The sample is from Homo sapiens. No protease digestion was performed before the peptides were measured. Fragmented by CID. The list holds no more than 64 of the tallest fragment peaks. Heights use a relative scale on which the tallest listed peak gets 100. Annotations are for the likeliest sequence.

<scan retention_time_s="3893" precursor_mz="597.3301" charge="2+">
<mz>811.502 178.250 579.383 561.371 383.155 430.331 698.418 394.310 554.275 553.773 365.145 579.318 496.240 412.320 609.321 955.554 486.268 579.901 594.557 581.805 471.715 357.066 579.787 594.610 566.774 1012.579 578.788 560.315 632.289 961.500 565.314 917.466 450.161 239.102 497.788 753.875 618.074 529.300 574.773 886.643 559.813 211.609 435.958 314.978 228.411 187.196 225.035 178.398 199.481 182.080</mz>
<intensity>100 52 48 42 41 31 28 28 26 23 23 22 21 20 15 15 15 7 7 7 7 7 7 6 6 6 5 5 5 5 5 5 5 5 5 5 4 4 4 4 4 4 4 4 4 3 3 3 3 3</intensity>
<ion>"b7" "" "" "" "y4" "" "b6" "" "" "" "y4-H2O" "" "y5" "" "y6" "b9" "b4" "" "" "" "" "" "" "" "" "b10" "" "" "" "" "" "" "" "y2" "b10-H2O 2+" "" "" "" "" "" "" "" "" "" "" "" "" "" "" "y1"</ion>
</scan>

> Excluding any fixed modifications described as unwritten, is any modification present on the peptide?
Negative.

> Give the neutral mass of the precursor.
1192.646 Da [(m/z − 1.00728) × 2].

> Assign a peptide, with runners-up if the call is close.
RSLEVLIGSGY
Est. probability: 0.99

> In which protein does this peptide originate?
SRSF protein kinase 1 (SRPK1, Q96SB4), residues 518 to 528.